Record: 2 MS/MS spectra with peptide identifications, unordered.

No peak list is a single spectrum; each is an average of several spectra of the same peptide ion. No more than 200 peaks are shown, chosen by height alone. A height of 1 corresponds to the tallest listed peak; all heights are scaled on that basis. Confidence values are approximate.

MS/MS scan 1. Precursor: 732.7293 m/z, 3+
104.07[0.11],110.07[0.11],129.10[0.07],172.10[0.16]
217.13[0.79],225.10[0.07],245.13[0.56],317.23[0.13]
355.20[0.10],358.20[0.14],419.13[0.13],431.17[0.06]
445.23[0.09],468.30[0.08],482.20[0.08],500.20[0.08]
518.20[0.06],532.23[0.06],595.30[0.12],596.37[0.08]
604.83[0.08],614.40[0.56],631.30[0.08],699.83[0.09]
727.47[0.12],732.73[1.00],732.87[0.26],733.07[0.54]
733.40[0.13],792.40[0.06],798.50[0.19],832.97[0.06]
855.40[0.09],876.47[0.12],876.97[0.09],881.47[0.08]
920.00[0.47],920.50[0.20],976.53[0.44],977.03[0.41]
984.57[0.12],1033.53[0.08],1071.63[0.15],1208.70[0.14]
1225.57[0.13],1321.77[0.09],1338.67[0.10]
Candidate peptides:
* MLISSEDVLHSWAIPSLGLK | 99%
Fragment annotation:
317.23: y(3)
614.40: y(6)
727.47: y(7)
798.50: y(8)
984.57: y(9)
1071.63: y(10)
1208.70: y(11)
604.83: y(11) 2+
1321.77: y(12)
832.97: y(15) 2+
876.47: y(16) 2+
920.00: y(17) 2+
976.53: y(18) 2+
1033.53: y(19) 2+
245.13: b(2)
358.20: b(3)
445.23: b(4)
532.23: b(5)
699.83: b(12) 2+
792.40: b(14) 2+
129.10: y(1)-H2O
217.13: a(2)
104.07: immonium M
110.07: immonium H

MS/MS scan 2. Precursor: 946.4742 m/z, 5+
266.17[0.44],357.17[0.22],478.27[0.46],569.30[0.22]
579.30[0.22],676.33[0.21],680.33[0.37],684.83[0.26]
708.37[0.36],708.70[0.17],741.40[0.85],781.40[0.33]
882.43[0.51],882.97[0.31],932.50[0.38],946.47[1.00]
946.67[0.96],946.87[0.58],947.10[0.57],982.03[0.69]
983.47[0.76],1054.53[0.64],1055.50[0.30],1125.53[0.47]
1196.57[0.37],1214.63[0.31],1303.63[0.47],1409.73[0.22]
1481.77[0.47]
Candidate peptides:
* GPAIHRPAVNSNPGLPVSVVC(+57.02)PVEEEEEAAAAAAAAAAATTTTTTTEK | 90%
Fragment annotation:
478.27: y(4)
579.30: y(5)
680.33: y(6)
781.40: y(7)
882.43: y(8)
983.47: y(9)
1054.53: y(10)
1125.53: y(11)
1196.57: y(12)
1409.73: y(15)
1303.63: y(27) 2+
1214.63: b(12)
684.83: b(14) 2+
1481.77: b(15)
932.50: b(19) 2+
982.03: b(20) 2+
708.70: b(21) 3+
676.33: b(14)-H2O 2+ or b(14)-NH3 2+
882.97: b(18) 2+ or y(20) 2+
1055.50: y(10) isotope

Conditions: Sample organism: Rattus norvegicus. Fragmentation = CID. Low-resolution MS/MS; allow 0.5 m/z on fragment masses.